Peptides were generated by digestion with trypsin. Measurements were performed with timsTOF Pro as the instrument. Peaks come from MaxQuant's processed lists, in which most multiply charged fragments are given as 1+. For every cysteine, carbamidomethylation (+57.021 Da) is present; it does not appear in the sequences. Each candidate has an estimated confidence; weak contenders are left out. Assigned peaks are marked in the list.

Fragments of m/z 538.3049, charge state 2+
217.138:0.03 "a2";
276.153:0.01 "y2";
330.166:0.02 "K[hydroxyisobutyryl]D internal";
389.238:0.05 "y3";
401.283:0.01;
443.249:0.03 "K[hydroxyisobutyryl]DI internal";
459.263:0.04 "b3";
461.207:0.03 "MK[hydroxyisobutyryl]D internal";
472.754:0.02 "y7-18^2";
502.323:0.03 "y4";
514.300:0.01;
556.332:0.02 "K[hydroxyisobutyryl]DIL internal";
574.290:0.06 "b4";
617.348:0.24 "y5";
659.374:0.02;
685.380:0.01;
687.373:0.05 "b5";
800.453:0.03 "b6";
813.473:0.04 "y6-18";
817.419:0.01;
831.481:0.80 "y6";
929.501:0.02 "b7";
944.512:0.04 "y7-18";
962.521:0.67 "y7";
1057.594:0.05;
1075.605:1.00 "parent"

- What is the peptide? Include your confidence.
  IMK[hydroxyisobutyryl]DILEK (prob. 90%)